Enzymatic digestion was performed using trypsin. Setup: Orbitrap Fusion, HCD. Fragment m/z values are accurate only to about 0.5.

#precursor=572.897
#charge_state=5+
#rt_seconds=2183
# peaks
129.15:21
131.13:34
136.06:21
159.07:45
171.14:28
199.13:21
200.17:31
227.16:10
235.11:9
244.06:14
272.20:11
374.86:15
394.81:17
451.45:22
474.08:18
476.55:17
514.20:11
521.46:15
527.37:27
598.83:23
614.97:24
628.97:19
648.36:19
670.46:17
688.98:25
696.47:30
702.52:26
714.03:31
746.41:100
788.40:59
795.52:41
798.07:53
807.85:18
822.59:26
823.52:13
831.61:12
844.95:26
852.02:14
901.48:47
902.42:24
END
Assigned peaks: 788.40 y7, 394.81 y7²⁺, 901.48 y8 +I, 451.45 y8²⁺, 822.59 y14²⁺, 798.07 y20³⁺, 831.61 y21³⁺ +T, 159.07 b2 +SA, 272.20 b3 +L, 131.13 a2, 244.06 a3, 474.08 b9²⁺ or y4, 136.06 Imm-Y, 902.42 y8 iso1
Peptide call: SALPTPHEIRN[Deamidated]HLDDYVIGQEQAKK (45%); or SALPTPHEIR[Deamidated]NHLDDYVIGQEQAKK (30%)
Precursor neutral mass: 2859.449 Da